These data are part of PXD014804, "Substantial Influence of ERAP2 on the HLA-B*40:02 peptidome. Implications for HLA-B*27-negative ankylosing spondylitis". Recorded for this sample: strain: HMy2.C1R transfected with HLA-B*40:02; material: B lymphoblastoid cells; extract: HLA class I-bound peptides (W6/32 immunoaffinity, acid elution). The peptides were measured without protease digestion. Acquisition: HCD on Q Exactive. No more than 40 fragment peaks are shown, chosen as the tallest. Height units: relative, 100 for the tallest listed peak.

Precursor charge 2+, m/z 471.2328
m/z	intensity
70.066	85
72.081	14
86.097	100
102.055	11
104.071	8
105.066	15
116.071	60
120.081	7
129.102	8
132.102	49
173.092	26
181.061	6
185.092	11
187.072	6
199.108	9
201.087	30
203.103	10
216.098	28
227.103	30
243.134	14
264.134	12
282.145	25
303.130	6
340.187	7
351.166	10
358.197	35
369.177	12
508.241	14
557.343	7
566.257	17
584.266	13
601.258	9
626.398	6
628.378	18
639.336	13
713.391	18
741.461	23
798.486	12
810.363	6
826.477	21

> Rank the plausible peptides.
SQSPPSPEL, 0.98

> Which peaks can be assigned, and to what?
  70.066 P immonium
  86.097 L/I immonium
  102.055 E immonium
  132.102 y1
  185.092 internal SP
  199.108 internal PE-CO
  216.098 b2
  227.103 internal PE
  243.134 y2-H2O
  264.134 internal SPP-H2O
  282.145 internal SPP
  303.130 b3
  340.187 y3-H2O
  358.197 y3
  369.177 internal SPPS
  508.241 internal PPSPE
  566.257 b6-H2O
  584.266 b6
  639.336 y6
  810.363 b8